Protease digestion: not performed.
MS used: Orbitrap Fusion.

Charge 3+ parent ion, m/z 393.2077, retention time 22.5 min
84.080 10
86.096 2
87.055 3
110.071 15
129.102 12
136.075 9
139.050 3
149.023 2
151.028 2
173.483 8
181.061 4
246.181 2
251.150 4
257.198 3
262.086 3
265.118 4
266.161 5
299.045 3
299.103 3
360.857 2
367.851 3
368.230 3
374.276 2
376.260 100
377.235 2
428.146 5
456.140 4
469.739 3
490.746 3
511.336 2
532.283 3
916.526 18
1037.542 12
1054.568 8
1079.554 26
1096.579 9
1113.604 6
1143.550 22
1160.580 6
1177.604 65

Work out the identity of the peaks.
246.181 y_2
374.276 y_3
511.336 y_4
377.235 y_6²⁺
916.526 y_7
532.283 y_8²⁺
262.086 b_2
368.230 y_6-H2O²⁺
87.055 a_1
1177.604 precursor
84.080 immonium K-NH3
86.096 immonium L/I
110.071 immonium H
136.075 immonium Y

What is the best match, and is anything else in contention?
NM[Oxidation]YELHKKV - firm, 99%

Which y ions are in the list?
y2, y3, y4, y6, y7 and y8.

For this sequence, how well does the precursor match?
Computed m/z 393.2060, giving +4.4 ppm error.

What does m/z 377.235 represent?
Peak m/z 377.235 -> y_6²⁺: the last 6 residues (ELHKKV), charge 2+.